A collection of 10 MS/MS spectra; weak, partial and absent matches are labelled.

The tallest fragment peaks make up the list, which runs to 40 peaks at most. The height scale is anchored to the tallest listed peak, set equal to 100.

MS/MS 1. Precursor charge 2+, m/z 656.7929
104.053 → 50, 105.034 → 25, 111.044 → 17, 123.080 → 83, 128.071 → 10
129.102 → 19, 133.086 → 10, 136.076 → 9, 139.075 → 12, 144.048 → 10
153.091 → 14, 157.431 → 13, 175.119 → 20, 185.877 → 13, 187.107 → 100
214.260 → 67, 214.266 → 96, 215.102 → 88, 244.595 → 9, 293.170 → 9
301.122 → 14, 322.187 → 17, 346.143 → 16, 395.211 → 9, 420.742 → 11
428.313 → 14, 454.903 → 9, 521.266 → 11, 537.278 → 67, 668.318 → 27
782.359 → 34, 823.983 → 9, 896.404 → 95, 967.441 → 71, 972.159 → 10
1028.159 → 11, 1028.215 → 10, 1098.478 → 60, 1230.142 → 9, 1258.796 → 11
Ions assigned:
- y1 +R, 175.119
- y2 +F, 322.187
- y4 +TN, 537.278
- y5 +M, 668.318
- y6 +N, 782.359
- y7 +N, 896.404
- y8 +A, 967.441
- y9 +M, 1098.478
- b2 +DV, 215.102
- b3 +M, 346.143
- a2, 187.107
- immonium M, 104.053
Best match: DVMANNMTNFR (prob. 99%)

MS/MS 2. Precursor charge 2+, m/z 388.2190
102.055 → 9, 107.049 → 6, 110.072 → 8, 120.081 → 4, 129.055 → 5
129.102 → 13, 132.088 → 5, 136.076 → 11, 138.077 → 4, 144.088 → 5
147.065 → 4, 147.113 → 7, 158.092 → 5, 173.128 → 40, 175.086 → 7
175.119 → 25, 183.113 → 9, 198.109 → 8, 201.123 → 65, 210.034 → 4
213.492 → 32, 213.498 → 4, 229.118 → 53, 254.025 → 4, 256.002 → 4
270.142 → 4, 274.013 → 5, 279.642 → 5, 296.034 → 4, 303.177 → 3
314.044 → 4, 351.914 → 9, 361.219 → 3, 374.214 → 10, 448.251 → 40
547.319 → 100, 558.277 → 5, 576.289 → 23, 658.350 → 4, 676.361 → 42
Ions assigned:
- y1 +R, 175.119
- y3 +SV, 361.219
- y4 +S, 448.251
- y5 +V, 547.319
- y6 +E, 676.361
- b2 +VE, 229.118
- y1-NH3, 158.092
- y6-H2O, 658.350
- a2, 201.123
- immonium E, 102.055
Best match: VEVSSVR (prob. 99%)

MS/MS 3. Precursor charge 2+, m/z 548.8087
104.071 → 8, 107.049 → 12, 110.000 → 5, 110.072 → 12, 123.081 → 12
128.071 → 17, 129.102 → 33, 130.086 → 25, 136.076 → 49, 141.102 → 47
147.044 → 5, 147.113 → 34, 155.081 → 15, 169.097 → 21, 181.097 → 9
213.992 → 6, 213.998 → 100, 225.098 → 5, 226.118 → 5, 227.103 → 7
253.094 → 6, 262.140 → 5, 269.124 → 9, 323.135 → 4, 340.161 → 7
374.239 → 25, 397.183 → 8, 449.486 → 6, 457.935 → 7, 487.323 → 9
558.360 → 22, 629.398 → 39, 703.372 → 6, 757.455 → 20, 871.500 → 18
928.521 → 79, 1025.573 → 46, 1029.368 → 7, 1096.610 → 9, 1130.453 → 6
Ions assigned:
- y1 +K, 147.113
- y4 +GGL, 374.239
- y5 +I, 487.323
- y6 +A, 558.360
- y7 +A, 629.398
- y8 +Q, 757.455
- y9 +N, 871.500
- y10 +G, 928.521
- y11 +P, 1025.573
- b2 +AP, 169.097
- b3 +G, 226.118
- b4 +N, 340.161
- y1-H2O, 129.102
- y1-NH3, 130.086
- b4-NH3, 323.135
- a2, 141.102
- parent, 1096.610
- int(PG), 155.081
- int(PGN), 269.124
- int(PGNQ), 397.183
Best match: APGNQAAIGGLK (prob. 99%)

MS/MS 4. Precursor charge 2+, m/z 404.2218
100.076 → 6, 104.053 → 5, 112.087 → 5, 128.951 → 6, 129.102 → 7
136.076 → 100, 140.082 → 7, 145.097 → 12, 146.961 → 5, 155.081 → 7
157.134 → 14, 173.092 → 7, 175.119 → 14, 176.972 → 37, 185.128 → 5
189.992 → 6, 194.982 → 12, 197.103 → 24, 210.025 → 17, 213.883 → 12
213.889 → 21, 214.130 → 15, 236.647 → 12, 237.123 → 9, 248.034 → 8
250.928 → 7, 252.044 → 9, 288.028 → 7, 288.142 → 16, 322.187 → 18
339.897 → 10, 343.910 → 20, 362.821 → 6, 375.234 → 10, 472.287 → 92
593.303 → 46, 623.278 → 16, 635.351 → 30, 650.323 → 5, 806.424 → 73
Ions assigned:
- y1 +R, 175.119
- y3 +LS, 375.234
- y4 +P, 472.287
- y4^2, 236.647
- y5 +Y, 635.351
- b2 +AT, 173.092
- b2-H2O, 155.081
- a2, 145.097
- immonium R-NH3, 112.087
- immonium Y, 136.076
Best match: ATYPLSR (prob. 90%)

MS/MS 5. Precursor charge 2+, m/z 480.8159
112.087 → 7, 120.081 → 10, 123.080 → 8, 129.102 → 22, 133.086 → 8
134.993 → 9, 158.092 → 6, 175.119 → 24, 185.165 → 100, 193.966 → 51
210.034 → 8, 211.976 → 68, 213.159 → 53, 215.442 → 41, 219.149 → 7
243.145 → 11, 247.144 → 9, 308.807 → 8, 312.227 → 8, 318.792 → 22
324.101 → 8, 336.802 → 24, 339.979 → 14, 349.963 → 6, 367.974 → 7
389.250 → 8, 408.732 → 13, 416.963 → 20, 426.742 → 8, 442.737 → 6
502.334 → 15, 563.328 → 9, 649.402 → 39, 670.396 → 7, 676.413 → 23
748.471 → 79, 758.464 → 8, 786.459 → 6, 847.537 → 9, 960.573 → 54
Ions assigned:
- y3 +NKK, 389.250
- y4 +L, 502.334
- y5 +F, 649.402
- y6 +V, 748.471
- y7 +V, 847.537
- b2 +LV, 213.159
- b3 +V, 312.227
- y1-H2O, 129.102
- a2, 185.165
- immonium F, 120.081
Best match: LVVFLNKK (prob. 99%)

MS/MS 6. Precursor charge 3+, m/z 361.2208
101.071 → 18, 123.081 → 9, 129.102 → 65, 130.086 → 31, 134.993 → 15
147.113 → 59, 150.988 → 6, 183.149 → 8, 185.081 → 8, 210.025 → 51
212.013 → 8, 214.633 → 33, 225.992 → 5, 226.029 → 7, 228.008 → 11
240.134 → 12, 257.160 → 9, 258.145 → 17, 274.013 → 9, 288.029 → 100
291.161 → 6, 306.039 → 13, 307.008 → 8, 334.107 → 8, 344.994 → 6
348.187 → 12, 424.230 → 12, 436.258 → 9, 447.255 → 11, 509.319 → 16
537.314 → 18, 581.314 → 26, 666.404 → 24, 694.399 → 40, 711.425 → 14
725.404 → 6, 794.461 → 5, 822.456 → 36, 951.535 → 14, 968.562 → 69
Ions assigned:
- y1 +K, 147.113
- y7^2, 436.258
- y8 +P, 968.562
- b6, 694.399
- y1-H2O, 129.102
- y1-NH3, 130.086
- y2-H2O, 257.160
- y2-NH3, 258.145
- y8-NH3, 951.535
- a2, 183.149
- a6, 666.404
- int(PNRVN), 581.314
- immonium Q, 101.071
Best match: LPNRVNLQK (prob. 99%)

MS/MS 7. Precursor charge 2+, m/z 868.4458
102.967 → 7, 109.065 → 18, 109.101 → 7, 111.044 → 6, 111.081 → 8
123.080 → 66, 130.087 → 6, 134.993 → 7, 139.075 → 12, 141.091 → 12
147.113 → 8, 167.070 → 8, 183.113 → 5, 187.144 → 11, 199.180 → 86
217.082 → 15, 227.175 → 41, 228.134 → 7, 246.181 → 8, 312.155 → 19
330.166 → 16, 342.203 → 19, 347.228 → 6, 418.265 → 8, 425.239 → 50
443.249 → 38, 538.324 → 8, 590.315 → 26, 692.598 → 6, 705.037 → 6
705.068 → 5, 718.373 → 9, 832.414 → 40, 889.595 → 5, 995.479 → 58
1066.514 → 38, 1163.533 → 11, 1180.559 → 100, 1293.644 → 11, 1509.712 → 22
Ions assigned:
- y1 +K, 147.113
- y2 +V, 246.181
- y3 +T, 347.228
- y4 +A, 418.265
- y6 +GD, 590.315
- y7 +Q, 718.373
- y8 +N, 832.414
- y9 +Y, 995.479
- y10 +A, 1066.514
- y11 +N, 1180.559
- y12 +I, 1293.644
- y14 +DT, 1509.712
- b2 +II, 227.175
- b3 +D, 342.203
- b4 +T, 443.249
- y1-NH3, 130.087
- y11-NH3, 1163.533
- b4-H2O, 425.239
- b5-H2O, 538.324
- a2, 199.180
- int(DT), 217.082
- int(IN), 228.134
- int(IDT-H2O), 312.155
- int(IDT), 330.166
Best match: IIDTINAYNQGDATVK (prob. 99%)

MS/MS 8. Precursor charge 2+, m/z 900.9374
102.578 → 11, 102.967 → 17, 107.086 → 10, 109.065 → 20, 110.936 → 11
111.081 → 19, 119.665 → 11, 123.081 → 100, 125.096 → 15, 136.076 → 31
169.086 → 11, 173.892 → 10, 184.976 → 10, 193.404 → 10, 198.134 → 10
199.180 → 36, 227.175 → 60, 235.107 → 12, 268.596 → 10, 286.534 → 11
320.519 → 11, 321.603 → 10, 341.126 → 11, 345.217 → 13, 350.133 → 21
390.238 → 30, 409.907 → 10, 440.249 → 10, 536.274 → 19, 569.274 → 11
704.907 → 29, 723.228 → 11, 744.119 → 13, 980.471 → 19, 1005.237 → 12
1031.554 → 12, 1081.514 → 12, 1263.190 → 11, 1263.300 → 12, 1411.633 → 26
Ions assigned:
- y4, 536.274
- y8, 980.471
- y9 +T, 1081.514
- y13, 1411.633
- b2 +IL, 227.175
- b3 +Y, 390.238
- a2, 199.180
- int(YAD), 350.133
- immonium Y, 136.076
Best match: ILYADSGTSQTQEM[+15.9949]LK (prob. 90%)

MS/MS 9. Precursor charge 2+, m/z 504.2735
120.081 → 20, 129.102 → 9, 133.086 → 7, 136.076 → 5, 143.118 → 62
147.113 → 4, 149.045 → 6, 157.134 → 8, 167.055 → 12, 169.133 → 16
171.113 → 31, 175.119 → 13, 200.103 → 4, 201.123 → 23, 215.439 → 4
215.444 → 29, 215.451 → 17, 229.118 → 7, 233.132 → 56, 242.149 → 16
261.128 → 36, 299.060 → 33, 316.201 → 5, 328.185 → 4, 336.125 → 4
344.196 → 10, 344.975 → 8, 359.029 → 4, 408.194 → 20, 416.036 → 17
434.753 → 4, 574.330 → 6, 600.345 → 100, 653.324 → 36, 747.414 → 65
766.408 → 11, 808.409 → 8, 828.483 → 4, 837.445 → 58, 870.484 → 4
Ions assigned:
- y1 +R, 175.119
- y6, 600.345
- y7 +F, 747.414
- b2 +M[+15.9949]I, 261.128
- b3 +F, 408.194
- b3-CH4SO, 344.196
- a2, 233.132
- immonium F, 120.081
Best match: M[+15.9949]IFPGATVR (prob. 70%)

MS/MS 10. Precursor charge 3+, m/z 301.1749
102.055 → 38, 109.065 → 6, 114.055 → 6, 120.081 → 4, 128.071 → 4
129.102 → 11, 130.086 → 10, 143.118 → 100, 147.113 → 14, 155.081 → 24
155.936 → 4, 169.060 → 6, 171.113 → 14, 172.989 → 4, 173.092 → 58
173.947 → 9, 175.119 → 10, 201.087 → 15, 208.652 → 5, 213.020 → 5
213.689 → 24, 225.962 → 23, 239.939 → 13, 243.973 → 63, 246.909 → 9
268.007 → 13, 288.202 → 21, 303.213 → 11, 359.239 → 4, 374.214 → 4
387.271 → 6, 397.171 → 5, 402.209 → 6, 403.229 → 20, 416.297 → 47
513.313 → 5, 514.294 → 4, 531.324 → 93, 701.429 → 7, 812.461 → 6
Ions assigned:
- y1 +K, 147.113
- y2 +R, 303.213
- y3 +L, 416.297
- y3^2, 208.652
- y4 +D, 531.324
- y6 +GI, 701.429
- b2 +AE, 201.087
- y1-H2O, 129.102
- y1-NH3, 130.086
- y4-H2O, 513.313
- y4-NH3, 514.294
- y7-H2O, 812.461
- a2, 173.092
- immonium E, 102.055
Best match: AEGIDLRK (prob. 99%)

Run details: The material is from Synechocystis sp. PCC 6803. enzyme=trypsin. What were the spectra measured on? Q Exactive HF. The software merged each recognised isotope cluster into one peak at charge 1.